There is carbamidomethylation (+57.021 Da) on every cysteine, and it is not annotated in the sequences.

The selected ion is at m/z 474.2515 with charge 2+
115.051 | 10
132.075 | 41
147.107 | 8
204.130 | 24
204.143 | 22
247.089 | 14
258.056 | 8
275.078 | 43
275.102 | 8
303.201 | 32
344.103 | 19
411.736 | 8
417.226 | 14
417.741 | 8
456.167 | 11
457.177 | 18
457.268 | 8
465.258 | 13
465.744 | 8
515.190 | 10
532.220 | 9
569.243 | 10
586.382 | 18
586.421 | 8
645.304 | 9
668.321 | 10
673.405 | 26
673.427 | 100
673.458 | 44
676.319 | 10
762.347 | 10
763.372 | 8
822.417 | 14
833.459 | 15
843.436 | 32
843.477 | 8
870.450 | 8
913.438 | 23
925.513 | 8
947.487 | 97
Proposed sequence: NCSLGIVGK (0.99)
Mods: only the fixed ones; Theoretical neutral mass: 946.4906 Da; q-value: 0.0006; Taxon: Opisthorchis viverrini; Stretches of unproven order: L4-G5
Interpreted peaks: 147.107 is y1; 204.130 is y2; 247.089 is a2; 258.056 is b2-NH3; 275.078 is b2; 303.201 is y3; 344.103 is b3-H2O; 417.226 is y8++; 457.177 is b4-H2O; 465.258 is prec-H2O++; 465.744 is prec-NH3++; 515.190 is b5-NH3; 532.220 is b5; 586.382 is y6; 645.304 is b6; 673.427 is y7; 833.459 is y8; 947.487 is prec

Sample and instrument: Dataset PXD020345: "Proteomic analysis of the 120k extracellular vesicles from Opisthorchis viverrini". Sampled organism(s): Opisthorchis viverrini. Experimental condition: material: 120k extracellular vesicles from adult worm excretory/secretory products; medium: RPMI 1640 with 1% glucose; extract: intravesicular cargo proteins (sonication release); fraction: gel slice 4. The proteins had been digested by trypsin. Spectra from TripleTOF 6600.